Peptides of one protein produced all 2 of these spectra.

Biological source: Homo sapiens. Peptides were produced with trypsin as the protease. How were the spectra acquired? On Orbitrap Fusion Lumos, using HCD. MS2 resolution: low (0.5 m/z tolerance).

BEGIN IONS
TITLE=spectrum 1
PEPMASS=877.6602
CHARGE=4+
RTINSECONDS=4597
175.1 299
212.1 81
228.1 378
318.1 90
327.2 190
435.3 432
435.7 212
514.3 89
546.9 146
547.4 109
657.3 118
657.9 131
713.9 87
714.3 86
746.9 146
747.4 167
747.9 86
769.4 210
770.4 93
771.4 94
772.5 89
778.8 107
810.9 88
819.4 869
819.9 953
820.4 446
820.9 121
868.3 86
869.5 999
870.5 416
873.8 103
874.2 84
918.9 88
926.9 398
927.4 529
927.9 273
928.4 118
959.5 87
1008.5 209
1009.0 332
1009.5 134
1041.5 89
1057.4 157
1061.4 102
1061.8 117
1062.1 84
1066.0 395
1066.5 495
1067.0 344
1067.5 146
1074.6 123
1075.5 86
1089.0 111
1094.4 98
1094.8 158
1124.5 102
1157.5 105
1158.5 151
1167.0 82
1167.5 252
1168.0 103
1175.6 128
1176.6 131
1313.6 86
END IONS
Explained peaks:
ion	m/z
y1	175.1
b2	228.1
b3	327.2
y8^2+	435.3
y4	514.3
y16^3+	546.9
y13^2+	657.3
y14^2+	713.9
b12^2+	746.9
y15^2+	771.4
y16^2+	819.9
y8	869.5
y8 isotope	870.5
y18^2+	927.4
b8	959.5
y19^2+	1009.0
y10	1041.5
y28^3+	1061.4
y20^2+	1066.5
b9	1074.6
b9 isotope	1075.5
y29^3+	1094.4
b10-18	1157.5
y21^2+	1167.5
b10	1175.6
y13	1313.6
Likeliest peptide: LNVFKNDQDTW[+15.9949]DYTNPNLSGQGDPGSNPNKR, 90%

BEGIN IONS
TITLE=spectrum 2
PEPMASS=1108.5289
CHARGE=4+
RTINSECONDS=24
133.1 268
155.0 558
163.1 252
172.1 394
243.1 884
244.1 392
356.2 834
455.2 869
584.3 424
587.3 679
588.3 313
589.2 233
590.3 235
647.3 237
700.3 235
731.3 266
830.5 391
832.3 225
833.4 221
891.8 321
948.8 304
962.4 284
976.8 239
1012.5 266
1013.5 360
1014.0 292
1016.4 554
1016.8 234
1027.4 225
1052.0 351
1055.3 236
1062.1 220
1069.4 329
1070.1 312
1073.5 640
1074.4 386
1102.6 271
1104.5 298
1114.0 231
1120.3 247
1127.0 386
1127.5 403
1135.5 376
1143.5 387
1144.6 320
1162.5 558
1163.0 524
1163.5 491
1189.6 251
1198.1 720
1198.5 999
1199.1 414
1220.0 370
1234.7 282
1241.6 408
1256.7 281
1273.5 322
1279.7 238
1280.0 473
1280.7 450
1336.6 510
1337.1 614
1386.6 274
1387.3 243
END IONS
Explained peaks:
ion	m/z
b1	172.1
b2	243.1
b3	356.2
b4	455.2
b5	584.3
b6	731.3
a7	832.3
y18^2+	1012.5
y9	1073.5
y20^2+	1127.0
y21^2+	1162.5
y22-17^2+ or y22-18^2+	1189.6
y22^2+	1198.5
y11	1241.6
y23^2+	1280.0
y24^2+	1337.1
y25^2+	1386.6
Likeliest peptide: [+43.0058]-QALVEFEDVLGAC[+57.0215]NAVNYAADNQIYIAGHPAFVNYSTSQK, 90%

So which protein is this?
Heterogeneous nuclear ribonucleoprotein L (HNRNPL, P14866).

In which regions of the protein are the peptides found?
QALVEFEDVLGACNAVNYAADNQIYIAGHPAFVNYSTSQK (139-178), LNVFKNDQDTWDYTNPNLSGQGDPGSNPNKR (273-303).

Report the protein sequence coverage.
The sequence coverage is 71 of 589 residues, equal to 12%.